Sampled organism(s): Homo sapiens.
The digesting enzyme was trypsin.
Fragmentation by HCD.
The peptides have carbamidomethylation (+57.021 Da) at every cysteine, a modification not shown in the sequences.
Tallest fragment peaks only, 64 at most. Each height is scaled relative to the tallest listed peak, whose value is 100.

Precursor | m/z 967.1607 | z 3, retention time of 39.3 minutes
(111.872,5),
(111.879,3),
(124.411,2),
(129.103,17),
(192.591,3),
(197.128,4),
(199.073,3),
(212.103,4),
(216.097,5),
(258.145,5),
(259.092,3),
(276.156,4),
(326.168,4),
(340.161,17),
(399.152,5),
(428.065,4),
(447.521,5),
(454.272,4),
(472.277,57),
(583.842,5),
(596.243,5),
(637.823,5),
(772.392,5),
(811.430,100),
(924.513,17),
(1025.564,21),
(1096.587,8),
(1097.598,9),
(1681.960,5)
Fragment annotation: y2 = 276.156, y4 = 472.277, y7 = 811.430, y8 = 924.513, y9 = 1025.564, y10 = 1096.587, y1-18 = 129.103, y2-18 = 258.145, y4-18 = 454.272, internal PV = 197.128, internal PN = 212.103, internal SQ = 216.097, internal EE = 259.092, internal PVE = 326.168, internal PNQ = 340.161, y10 isotope = 1097.598
Top hit: LKGQVSQETLSEEASSQATLPNQPVEK isolated at M+1
Probability: 60%
Other possibilities: anything else 40%